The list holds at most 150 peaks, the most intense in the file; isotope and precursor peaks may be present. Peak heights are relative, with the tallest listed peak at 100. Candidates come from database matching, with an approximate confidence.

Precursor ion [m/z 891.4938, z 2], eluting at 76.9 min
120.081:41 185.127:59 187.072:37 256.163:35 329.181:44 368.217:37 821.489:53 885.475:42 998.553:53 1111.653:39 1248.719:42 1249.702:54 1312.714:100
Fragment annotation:
y12	1312.714
b2	185.127
y9	998.553
y8	885.475
y12-CH4SO	1248.719
y10	1111.653
internal-EG	187.072
y2	256.163
Likeliest peptide: IAEGVNSLLQM(ox)AGLLAR(+10) (0.90)
Modifications: oxidation on M11 and a heavy SILAC label on R17; Formula: C70[13C]6H134N18[15N]4O24S; Calculated monoisotopic mass: 1780.9745 Da; Mass error: -0.8 ppm; Explained intensity: 64%; Backbone bonds with an ion: 6 of 16; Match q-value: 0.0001; Protein's organism: Homo sapiens; Order not fixed by the main ion series: I1-A2, E3-V5, N6-S7, Q10-L15, A16-R17

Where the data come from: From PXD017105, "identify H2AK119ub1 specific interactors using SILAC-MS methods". organism=Homo sapiens. Experimental condition: strain: HEK293T; material: nuclear extract pull-down; extract: mononucleosome pull-down, in-gel digest; bait: H2AK119ub1 mononucleosome and unmodified H2A mononucleosome mixed. Digestion enzyme: trypsin. Acquisition details: instrument Q Exactive, fragmentation HCD.